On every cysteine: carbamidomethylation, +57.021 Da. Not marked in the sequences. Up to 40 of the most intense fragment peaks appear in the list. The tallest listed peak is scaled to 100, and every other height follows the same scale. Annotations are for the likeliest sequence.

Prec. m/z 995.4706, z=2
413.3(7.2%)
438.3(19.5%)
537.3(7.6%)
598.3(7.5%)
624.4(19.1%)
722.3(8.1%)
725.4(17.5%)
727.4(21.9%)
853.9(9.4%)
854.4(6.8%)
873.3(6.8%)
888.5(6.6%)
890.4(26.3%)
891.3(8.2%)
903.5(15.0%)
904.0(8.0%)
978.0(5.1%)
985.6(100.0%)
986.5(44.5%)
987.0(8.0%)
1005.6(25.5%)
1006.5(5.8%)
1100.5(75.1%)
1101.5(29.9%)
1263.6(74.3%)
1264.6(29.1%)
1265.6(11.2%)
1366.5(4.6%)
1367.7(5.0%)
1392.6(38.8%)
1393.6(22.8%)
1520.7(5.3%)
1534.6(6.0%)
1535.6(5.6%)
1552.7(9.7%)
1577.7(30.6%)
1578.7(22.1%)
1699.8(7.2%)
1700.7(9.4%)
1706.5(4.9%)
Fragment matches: 438.3 y4, 537.3 y5, 624.4 y6, 725.4 y7, 888.5 y8, 985.6 y9, 1100.5 y10, 1263.6 y11, 1392.6 y12, 1520.7 y13, 1577.7 y14, 853.9 y15++, 903.5 y16++, 413.3 b4, 598.3 b6, 727.4 b7, 890.4 b8, 1005.6 b9, 1265.6 b11, 1366.5 b12, 1552.7 b14, 1699.8 b15, 873.3 b8-NH3, 891.3 b8 iso1, 1006.5 b9 iso1, 1101.5 y10 iso1, 1264.6 y11 iso1, 1393.6 y12 iso1, 1578.7 y14 iso1, 1700.7 b15 iso1
First choice: IAVEGQEYDPYTSVFGSK (99%)
PTMs: none | Mass error: -5.1 ppm | Cleavages seen: 14 of 17 | Source protein: Divinyl chlorophyllide a 8-vinyl-reductase, chloroplastic (AB1Y20_014194, A0AB34IFG6) | Residues: 354-371

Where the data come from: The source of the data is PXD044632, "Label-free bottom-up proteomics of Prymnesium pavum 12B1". Taxonomy: Prymnesium parvum. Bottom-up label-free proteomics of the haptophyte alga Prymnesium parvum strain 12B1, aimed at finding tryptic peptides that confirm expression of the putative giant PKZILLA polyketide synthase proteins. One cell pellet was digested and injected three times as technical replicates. Conditions of this sample: strain: 12B1; material: lyophilized cell pellet; extract: tryptic peptides (urea/SDS lysate). Digested with trypsin. For these measurements the instrument was Orbitrap Fusion and fragmentation was done by CID. Fragment m/z values are accurate only to about 0.5.